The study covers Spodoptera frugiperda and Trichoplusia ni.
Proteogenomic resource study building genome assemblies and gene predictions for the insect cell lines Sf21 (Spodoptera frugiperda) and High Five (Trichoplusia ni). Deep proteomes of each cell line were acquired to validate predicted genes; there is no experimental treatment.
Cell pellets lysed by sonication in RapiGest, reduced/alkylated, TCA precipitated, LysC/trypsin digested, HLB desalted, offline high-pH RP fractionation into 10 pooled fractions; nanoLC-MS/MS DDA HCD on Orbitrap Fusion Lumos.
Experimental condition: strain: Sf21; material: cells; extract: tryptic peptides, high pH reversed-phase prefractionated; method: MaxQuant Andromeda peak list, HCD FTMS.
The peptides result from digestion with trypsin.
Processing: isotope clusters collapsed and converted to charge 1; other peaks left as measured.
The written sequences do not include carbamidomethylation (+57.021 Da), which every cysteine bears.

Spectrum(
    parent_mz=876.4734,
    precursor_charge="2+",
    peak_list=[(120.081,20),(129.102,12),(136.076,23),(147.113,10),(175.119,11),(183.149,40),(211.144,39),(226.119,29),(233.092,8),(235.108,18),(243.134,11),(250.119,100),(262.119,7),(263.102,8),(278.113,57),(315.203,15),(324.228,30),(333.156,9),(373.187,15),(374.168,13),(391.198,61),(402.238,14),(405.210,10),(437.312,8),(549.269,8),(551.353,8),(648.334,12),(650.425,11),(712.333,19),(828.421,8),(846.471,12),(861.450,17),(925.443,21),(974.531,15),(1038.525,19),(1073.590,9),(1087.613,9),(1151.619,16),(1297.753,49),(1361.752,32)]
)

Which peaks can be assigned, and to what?
250.119 (a2) | 391.198 (b3) | 278.113 (b2) | 1297.753 (y12-CH4SO) | 183.149 (internal LP-CO) | 211.144 (internal LP) | 1361.752 (y12) | 324.228 (internal LPI) | 136.076 (Imm-Y) | 925.443 (y8) | 712.333 (y6) | 1038.525 (y9) | 861.450 (y8-CH4SO) | 1151.619 (y10) | 315.203 (y3) | 974.531 (y9-CH4SO) | 373.187 (b3-H2O) | 402.238 (y4) | 374.168 (b3-NH3) | 129.102 (y1-H2O) | 648.334 (y6-CH4SO) | 650.425 (internal PILLNV) | 147.113 (y1) | 1087.613 (y10-CH4SO) | 437.312 (internal LPIL) | 549.269 (y5) | 551.353 (internal PILLN)

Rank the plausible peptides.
{"NYLPILLNVYM[+15.9949]SPAK": "99%"}

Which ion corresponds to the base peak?
m/z 250.119 is labelled a2, which refers to the first 2 residues (NY), charge 1+, minus CO.